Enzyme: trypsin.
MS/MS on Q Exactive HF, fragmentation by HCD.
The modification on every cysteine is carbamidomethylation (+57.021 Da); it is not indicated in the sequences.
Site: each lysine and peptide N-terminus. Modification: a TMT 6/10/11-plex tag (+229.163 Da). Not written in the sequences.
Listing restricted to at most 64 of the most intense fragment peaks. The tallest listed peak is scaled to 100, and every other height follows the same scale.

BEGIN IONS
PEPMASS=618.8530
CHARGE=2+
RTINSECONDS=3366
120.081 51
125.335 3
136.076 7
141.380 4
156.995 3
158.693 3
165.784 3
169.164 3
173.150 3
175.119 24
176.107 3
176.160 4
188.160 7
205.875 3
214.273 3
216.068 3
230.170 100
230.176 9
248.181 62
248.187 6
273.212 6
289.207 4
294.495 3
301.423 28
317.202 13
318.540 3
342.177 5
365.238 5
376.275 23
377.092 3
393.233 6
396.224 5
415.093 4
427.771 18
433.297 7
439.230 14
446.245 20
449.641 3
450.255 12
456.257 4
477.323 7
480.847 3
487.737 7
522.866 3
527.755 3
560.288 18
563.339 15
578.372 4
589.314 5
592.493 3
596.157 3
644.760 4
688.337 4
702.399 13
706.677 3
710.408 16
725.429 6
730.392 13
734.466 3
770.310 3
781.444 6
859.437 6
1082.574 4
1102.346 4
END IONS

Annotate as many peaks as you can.
175.119 = y1; 456.257 = y4; 393.233 = b1; 450.255 = b2; 563.339 = b3; 710.408 = b4; 781.444 = b5; 342.177 = y3-NH3; 439.230 = y4-NH3; 365.238 = a1; 120.081 = F immonium; 136.076 = Y immonium; 230.170 = tag ion

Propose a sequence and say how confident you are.
YGIFAPPSR
Confidence in the match: very strong
Alternatives: none close